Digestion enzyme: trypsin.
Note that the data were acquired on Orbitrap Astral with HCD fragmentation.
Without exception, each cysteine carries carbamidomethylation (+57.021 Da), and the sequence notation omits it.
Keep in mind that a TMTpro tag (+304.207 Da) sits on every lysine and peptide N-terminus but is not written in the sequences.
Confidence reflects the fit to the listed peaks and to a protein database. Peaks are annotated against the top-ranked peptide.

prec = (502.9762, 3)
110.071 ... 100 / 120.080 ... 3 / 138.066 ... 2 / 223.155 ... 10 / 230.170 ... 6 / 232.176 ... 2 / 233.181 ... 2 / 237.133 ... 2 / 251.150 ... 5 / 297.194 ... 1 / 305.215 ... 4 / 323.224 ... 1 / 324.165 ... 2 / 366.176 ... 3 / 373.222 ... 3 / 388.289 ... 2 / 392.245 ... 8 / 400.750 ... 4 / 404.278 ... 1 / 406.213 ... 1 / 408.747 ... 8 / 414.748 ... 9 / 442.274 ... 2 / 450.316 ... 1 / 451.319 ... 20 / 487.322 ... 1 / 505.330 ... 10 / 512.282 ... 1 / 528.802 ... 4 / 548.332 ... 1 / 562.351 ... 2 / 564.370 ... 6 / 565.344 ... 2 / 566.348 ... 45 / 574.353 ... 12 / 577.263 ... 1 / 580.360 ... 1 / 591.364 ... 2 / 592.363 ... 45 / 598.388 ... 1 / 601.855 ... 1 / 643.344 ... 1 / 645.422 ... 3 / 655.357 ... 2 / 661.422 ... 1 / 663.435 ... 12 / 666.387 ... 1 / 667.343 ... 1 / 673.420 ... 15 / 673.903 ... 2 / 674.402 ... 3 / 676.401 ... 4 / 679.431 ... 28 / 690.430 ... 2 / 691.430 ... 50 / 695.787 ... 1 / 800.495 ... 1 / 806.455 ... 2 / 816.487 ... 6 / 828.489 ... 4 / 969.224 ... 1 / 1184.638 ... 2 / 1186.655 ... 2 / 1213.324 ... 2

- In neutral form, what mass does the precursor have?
  The expression (m/z − 1.00728) × 3 evaluates to 1505.907 Da.

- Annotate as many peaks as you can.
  {"110.071": "Imm-H", "223.155": "HI-CO internal", "237.133": "VH internal", "251.150": "HI internal", "305.215": "cleaved tag", "324.165": "SVH internal", "366.176": "HID internal", "392.245": "b_1", "408.747": "y_4++", "414.748": "b_5++", "451.319": "y_1", "487.322": "b_2-H2O", "505.330": "b_2", "528.802": "b_7++", "548.332": "y_2-H2O", "564.370": "a_3", "566.348": "y_2", "574.353": "b_3-H2O", "592.363": "b_3", "661.422": "y_3-H2O", "663.435": "a_4", "673.420": "b_4-H2O", "679.431": "y_3", "691.430": "b_4", "800.495": "a_5", "816.487": "y_4", "828.489": "b_5"}

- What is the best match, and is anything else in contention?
  SLSVHIDK, 0.99

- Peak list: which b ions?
  b1, b2, b3, b4, b5 and b7.

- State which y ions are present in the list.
  y1, y2, y3 and y4.

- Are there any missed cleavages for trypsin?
  Count: 0.

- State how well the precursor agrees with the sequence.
  The m/z should be 502.9760 in theory, so the error is +0.3 ppm.